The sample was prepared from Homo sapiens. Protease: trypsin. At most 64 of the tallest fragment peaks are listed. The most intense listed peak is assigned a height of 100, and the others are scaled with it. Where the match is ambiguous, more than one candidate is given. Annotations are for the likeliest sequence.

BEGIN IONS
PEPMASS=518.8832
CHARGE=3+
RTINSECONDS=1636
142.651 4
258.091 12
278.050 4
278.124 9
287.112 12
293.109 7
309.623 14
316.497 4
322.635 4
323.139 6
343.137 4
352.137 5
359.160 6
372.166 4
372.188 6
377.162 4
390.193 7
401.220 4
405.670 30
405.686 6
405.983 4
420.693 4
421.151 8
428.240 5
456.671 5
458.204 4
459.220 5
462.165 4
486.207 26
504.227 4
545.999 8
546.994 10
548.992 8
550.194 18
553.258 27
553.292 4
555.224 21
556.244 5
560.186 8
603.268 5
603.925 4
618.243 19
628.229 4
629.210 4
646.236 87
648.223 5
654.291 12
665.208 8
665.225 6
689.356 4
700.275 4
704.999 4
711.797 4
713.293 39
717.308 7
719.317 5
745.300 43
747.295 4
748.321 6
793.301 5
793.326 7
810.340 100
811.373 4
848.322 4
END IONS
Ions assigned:
- y3 +ENK, 390.193
- y4 +Y, 553.258
- y5 +C(+57.02), 713.293
- y6 +P, 810.340
- y6²⁺, 405.670
- b3 +(+57.02)-GAH, 323.139
- b4 +Y, 486.207
- b5 +C(+57.02), 646.236
- b6 +V, 745.300
- y3-H2O, 372.188
- y6-NH3, 793.326
- y11-H2O²⁺, 711.797
- b5-H2O, 628.229
- a5, 618.243
- a6, 717.308
- internal PC(+57.02), 258.091
- internal YE, 293.109
- internal AHY, 372.166
- internal PC(+57.02)Y, 421.151
- internal PC(+57.02)YE, 550.194
Proposed peptide: (+57.02)-GAHYC(+57.02)VPC(+57.02)YENK (confidence 60%); or GAH(+57.02)YC(+57.02)VPC(+57.02)YENK (confidence 10%)
Neutral mass: 1553.628 Da